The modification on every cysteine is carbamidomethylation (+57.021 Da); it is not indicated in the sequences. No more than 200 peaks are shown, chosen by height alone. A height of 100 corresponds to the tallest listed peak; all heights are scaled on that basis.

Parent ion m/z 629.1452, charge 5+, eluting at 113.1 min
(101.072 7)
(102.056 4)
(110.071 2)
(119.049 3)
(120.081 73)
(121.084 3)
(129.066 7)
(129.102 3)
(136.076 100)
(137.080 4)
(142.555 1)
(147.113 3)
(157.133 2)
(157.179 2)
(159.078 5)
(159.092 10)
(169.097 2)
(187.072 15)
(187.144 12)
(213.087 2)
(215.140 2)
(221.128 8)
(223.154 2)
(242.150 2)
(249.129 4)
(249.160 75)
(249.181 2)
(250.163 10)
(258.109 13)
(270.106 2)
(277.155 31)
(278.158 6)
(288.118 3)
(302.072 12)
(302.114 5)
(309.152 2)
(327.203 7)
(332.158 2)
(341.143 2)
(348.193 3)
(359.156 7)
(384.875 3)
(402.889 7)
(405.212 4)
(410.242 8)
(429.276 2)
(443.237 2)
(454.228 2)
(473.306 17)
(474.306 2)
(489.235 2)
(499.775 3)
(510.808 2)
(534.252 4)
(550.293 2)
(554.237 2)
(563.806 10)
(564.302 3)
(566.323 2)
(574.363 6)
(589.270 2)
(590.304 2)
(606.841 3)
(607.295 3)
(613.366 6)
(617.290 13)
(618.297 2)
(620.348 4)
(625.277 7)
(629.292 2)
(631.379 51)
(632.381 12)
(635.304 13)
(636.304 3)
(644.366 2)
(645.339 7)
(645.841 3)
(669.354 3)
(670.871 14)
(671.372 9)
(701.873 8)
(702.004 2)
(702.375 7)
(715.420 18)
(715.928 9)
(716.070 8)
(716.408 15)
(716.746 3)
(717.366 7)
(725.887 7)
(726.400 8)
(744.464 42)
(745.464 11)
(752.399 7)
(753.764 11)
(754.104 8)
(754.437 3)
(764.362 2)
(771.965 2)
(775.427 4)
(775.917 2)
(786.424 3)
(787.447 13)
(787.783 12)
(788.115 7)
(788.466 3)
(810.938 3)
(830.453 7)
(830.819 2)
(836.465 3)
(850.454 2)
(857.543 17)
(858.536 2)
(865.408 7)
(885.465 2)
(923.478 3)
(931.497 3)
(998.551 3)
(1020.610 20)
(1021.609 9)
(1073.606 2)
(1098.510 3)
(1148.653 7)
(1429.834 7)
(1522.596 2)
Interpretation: YLAGETFTLTDLHHIPAIQYLLGTPTKK
Estimated confidence: very strong
Other possibilities: none
Modifications: none | Molecular formula: C147H229N35O41 | Error: -0.4 ppm | Matched intensity: 76% | Cleavages seen: 18 of 27 | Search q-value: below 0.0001 | Measured neutral mass: 3140.690 Da | Order not shown by the fragments: Y1-L2, T10-H14, P16-I18, P25-K27
Fragment ions: [(101.072, "Imm-Q"), (102.056, "Imm-E"), (110.071, "Imm-H"), (120.081, "Imm-F"), (121.084, "Imm-F iso1"), (129.066, "internal AG"), (129.102, "y1-H2O"), (136.076, "Imm-Y"), (137.080, "Imm-Y iso1"), (147.113, "y1"), (159.078, "internal GT"), (169.097, "internal PA"), (187.072, "internal GE"), (187.144, "internal TL-CO"), (215.140, "internal TL"), (242.150, "internal IQ"), (249.160, "a2"), (250.163, "a2 iso1"), (258.109, "internal AGE"), (270.106, "internal GET-H2O"), (277.155, "b2"), (278.158, "b2 iso1"), (288.118, "internal GET"), (327.203, "internal PTK"), (348.193, "b3"), (359.156, "internal AGET"), (405.212, "b4"), (410.242, "internal PAIQ"), (429.276, "y8++"), (473.306, "y4"), (474.306, "y4 iso1"), (510.808, "y9++"), (534.252, "b5"), (566.323, "y10-NH3++"), (574.363, "y5"), (613.366, "y6-H2O"), (617.290, "b6-H2O"), (618.297, "b6-H2O iso1"), (631.379, "y6"), (632.381, "y6 iso1"), (635.304, "b6"), (636.304, "b6 iso1"), (715.420, "y13++"), (715.928, "y13++ iso1"), (716.070, "y19+++"), (716.408, "y19+++ iso1"), (716.746, "y19+++ iso2"), (744.464, "y7"), (745.464, "y7 iso1"), (753.764, "y20+++"), (754.104, "y20+++ iso1"), (754.437, "y20+++ iso2"), (764.362, "b7-H2O"), (771.965, "y14++"), (787.447, "y21+++"), (787.783, "y21+++ iso1"), (788.115, "y21+++ iso2"), (836.465, "y22+++"), (857.543, "y8"), (865.408, "b8-H2O"), (1020.610, "y9"), (1021.609, "y9 iso1"), (1073.606, "y19++"), (1148.653, "y10"), (1429.834, "y13")]

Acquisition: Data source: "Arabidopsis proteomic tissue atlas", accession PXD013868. The sample material stems from Arabidopsis thaliana. Protease for the digest: trypsin. Measured on Q Exactive HF (HCD).